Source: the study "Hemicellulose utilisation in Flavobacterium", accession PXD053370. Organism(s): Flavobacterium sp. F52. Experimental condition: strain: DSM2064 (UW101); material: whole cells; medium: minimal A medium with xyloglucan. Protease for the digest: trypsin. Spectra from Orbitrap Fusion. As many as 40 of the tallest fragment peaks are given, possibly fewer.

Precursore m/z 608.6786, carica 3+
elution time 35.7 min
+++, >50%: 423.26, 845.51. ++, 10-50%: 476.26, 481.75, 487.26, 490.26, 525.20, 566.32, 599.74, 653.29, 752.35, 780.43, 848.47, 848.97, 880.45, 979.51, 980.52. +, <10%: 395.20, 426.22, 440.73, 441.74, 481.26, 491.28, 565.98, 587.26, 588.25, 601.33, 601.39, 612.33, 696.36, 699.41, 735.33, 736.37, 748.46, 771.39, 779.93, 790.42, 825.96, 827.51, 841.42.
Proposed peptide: KHEEEVKVPFLELVK (very high, 99%)
Calculated mass: 1823.0193 Da
Mass error: -2.9 ppm
Matched intensity: 71%
Bond coverage: 9 of 14
Precursor neutral mass: 1823.014 Da
Order not fixed by the main ion series: L11-K15
What each peak is: b3 at 395.20, y7++ at 423.26, b7++ at 440.73, b8-H2O++ at 481.26, b8-NH3++ at 481.75, internal PFLE at 487.26, b8++ at 490.26, y14+++ at 565.98, y5 at 601.39, b10++ at 612.33, b5 at 653.29, internal PFLELV at 699.41, b6-NH3 at 735.33, y6 at 748.46, b6 at 752.35, y13++ at 779.93, y7-H2O at 827.51, y7 at 845.51, y14++ at 848.47, y14++ 13C at 848.97, b7 at 880.45, b8 at 979.51